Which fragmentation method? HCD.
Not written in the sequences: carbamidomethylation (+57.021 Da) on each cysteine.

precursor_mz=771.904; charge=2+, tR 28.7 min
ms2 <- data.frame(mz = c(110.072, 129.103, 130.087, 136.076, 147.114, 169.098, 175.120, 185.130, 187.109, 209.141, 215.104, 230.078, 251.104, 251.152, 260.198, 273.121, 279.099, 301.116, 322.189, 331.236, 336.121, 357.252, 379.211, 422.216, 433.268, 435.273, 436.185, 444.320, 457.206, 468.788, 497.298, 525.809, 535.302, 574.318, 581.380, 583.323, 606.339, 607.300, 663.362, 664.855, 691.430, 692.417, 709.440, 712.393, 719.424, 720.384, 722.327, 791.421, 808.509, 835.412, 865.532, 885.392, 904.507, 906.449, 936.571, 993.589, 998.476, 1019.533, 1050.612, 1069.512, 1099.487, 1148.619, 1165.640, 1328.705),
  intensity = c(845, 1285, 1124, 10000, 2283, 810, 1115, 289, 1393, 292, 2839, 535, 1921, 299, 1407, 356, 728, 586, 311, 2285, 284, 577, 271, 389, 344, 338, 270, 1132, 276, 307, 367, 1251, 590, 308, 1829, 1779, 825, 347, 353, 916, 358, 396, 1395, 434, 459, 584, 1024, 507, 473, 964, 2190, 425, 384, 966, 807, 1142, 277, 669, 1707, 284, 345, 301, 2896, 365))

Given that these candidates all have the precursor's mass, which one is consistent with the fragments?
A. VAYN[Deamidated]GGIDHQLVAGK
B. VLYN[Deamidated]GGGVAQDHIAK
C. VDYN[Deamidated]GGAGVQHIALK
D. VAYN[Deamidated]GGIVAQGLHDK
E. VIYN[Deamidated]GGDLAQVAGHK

C
Matched ions (b and y): 1 for A, 3 for B, 21 for C, 1 for D and 1 for E.

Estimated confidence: almost certain, 99%
Marked peaks:
147.114 y1
260.198 y2
331.236 y3
444.320 y4
581.380 y5
709.440 y6
808.509 y7
865.532 y8
433.268 y8²⁺
936.571 y9
468.788 y9²⁺
993.589 y10
497.298 y10²⁺
1050.612 y11
525.809 y11²⁺
1165.640 y12
583.323 y12²⁺
1328.705 y13
664.855 y13²⁺
215.104 b2
1099.487 b11
129.103 y1-H2O
130.087 y1-NH3
692.417 y6-NH3
1148.619 y12-NH3
187.109 a2
185.130 int IA
230.078 int N[Deamidated]GG
251.104 int DY-CO
251.152 int HI
279.099 int DY
301.116 int N[Deamidated]GGA
322.189 int HIA
336.121 int YN[Deamidated]G
379.211 int QHI
422.216 int GVQH
435.273 int HIAL
110.072 imm(H)
136.076 imm(Y)